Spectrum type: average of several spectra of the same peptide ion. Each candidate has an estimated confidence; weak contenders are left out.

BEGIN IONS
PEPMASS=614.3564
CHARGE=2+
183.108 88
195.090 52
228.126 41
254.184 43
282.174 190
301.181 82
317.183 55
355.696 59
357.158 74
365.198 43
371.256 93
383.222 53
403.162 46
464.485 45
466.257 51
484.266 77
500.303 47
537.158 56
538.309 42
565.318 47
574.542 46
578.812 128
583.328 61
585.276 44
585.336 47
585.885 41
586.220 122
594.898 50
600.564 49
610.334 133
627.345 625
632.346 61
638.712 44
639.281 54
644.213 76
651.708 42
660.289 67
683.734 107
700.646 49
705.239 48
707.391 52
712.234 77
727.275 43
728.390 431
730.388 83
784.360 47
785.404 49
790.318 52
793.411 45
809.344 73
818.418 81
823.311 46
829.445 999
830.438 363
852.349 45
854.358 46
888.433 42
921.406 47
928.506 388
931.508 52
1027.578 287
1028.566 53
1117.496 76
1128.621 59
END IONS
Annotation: 183.108 -> b2-H2O; 282.174 -> b3-H2O; 317.183 -> y3; 355.696 -> y7-H2O++; 500.303 -> b5; 583.328 -> b6-H2O; 610.334 -> y6-NH3; 627.345 -> y6; 728.390 -> y7; 829.445 -> y8; 830.438 -> y8 isotope; 928.506 -> y9; 1027.578 -> y10; 1028.566 -> y10 isotope; 1128.621 -> y11
Sequence: VTVVTTPVNAAR 99%
Modifications: none
Calculated mass: 1226.6983 Da
Bonds covered: 7 of 11
Order taken from the database: P7-N9, A10-R12

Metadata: The biological source of the sample is Zea mays. Frag. method: CID.